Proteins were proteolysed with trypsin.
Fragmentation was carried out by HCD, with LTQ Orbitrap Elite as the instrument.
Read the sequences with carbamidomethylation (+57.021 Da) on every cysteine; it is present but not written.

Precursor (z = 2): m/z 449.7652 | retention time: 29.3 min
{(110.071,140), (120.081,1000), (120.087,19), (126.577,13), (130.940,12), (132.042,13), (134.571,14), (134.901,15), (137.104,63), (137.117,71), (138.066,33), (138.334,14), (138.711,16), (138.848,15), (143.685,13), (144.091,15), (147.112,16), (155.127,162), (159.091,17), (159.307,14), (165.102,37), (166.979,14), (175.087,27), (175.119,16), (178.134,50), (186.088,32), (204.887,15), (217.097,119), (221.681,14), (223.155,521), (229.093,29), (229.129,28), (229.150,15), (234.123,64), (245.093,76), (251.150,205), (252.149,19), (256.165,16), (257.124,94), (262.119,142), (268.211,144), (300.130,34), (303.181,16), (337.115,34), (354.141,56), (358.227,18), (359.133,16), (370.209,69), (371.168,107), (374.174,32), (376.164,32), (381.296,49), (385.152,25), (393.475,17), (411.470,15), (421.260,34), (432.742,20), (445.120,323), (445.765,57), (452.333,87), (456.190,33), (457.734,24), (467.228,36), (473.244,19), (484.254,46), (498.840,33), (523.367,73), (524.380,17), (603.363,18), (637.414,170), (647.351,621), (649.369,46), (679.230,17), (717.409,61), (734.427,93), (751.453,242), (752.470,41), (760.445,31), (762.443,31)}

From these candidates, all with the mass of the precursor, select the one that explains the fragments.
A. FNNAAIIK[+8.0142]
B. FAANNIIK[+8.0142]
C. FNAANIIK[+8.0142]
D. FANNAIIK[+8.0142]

A fits best. Totals of matched b and y ions: 9 for A, 4 for B, 6 for C and 5 for D.

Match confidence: high
Peak labels: y1 155.13 | y2 268.21 | y3 381.30 | y4 452.33 | y5 523.37 | y6 637.41 | y7 751.45 | b2 262.12 | b3 376.16 | y1-18 137.12 | y7-17 734.43 | b2-17 245.09 | b3-17 359.13 | a2 234.12 | AAI internal 256.17 | NAA internal 257.12 | NNA internal 300.13 | NAAI internal 370.21 | NNAA internal 371.17 | imm F 120.08